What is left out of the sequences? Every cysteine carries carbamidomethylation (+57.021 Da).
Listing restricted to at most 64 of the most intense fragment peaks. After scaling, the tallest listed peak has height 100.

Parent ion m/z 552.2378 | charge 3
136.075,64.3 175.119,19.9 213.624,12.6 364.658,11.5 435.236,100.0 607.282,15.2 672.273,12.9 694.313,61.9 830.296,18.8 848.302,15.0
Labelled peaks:
435.236	y3
136.075	Y immonium
694.313	y6
175.119	y1
830.296	b7-H2O
607.282	y5
848.302	b7
Match: YSDHDETLSGDPYR, probability 90%
Modified residues: none
Calculated monoisotopic mass: 1653.6907 Da
Precursor mass error: +0.5 ppm
Cleavages seen: 5 of 13
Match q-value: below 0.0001
Measured neutral mass: 1653.692 Da
Order not shown by the fragments: Y1-T7, G10-D11, P12-Y13

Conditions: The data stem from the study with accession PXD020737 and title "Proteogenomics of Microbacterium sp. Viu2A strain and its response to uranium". The sample under study is from Microbacterium sp. Conditions of this sample: strain: Viu2A. The protease here was trypsin. Which instrument? Q Exactive HF.